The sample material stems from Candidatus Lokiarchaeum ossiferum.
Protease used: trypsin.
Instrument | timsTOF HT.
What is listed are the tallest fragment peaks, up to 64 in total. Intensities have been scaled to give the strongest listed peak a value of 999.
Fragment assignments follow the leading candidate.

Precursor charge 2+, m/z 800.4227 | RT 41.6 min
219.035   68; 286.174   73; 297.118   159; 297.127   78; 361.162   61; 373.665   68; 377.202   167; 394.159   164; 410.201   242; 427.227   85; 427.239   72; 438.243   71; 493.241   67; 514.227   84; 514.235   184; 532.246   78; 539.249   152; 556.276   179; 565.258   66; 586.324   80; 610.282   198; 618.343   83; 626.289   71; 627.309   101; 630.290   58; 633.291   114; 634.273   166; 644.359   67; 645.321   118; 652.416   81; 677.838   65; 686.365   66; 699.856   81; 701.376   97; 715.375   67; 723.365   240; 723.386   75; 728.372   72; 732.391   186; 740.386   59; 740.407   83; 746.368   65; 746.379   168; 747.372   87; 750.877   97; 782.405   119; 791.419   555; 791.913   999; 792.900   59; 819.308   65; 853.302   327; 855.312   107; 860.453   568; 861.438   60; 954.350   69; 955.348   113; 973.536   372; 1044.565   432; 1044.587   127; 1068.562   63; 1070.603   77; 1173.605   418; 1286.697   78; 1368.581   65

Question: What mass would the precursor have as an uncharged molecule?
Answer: Computed: 1598.831 Da. Method: (m/z − 1.00728) × 2.

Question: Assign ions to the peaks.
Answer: y3 +TEK = 377.202 | y5 +QL = 618.343 | y6 +N = 732.391 | y7 +Q = 860.453 | y8 +L = 973.536 | y9 +A = 1044.565 | y10 +E = 1173.605 | y11 +L = 1286.697 | b4 = 427.227 | b5 +E = 556.276 | b6 +A = 627.309 | b7 +L = 740.386 | y6-NH3 = 715.375 | b3-NH3 = 297.118 | b4-NH3 = 410.201 | b5-NH3 = 539.249 | b6-NH3 = 610.282 | b7-NH3 = 723.365 | precursor-H2O++ = 791.419 | precursor-NH3++ = 791.913

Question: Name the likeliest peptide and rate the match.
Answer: QANLEALQNQLTEK
ID confidence: almost certain, 99%

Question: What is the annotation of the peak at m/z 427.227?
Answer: The ion at m/z 427.227 is b4, corresponding to the first 4 residues (QANL), charge 1+.

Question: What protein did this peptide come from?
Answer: Chromosome partition protein Smc (NEF87_004941, A0ABY6HYP9), residues 319 to 332.